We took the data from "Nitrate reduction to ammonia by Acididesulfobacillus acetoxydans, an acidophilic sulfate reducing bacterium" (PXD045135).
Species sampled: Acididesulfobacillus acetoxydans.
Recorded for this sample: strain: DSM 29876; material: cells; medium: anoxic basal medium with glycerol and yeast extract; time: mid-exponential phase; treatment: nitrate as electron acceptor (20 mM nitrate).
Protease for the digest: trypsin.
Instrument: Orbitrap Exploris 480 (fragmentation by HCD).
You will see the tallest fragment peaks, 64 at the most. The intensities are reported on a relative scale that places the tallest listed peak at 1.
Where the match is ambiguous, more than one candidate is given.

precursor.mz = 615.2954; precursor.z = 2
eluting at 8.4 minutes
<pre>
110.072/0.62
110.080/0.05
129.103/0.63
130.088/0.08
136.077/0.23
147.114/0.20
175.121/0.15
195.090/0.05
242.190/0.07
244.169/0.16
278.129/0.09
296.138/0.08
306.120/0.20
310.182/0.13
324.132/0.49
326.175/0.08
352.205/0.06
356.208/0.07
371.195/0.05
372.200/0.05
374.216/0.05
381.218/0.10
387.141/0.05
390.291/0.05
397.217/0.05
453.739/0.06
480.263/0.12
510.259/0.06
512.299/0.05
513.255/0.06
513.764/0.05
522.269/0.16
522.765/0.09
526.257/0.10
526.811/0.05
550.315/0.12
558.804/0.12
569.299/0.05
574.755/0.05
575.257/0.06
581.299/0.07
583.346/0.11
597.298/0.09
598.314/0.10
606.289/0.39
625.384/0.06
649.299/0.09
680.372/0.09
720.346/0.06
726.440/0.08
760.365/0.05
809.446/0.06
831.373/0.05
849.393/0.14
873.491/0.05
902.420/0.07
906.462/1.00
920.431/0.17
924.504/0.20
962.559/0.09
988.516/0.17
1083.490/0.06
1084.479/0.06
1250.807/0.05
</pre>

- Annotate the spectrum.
  H immonium 110.072
y_1-H2O 129.103
y_1-NH3 130.088
Y immonium 136.077
y_1 147.114
internal GH 195.090
a_3 296.138
b_3-H2O 306.120
y_2 310.182
b_3 324.132
internal PEV 326.175
internal VAEA 371.195
y_3 381.218
y_8++ 453.739
y_4 510.259
y_9-H2O++ 513.255
y_9-NH3++ 513.764
y_9++ 522.269
internal PEVAE 526.257
y_5 581.299
internal PEVAEA 597.298
parent-H2O++ 606.289
b_6 649.299
y_6 680.372
b_7 720.346
b_8-H2O 831.373
b_8 849.393
b_9-H2O 902.420
y_8 906.462
b_9 920.431
b_10 1083.490

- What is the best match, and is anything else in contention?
    EGHPEVAEAYK | 99%

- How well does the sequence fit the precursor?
  +3.1 ppm, based on a calculated m/z of 615.2935.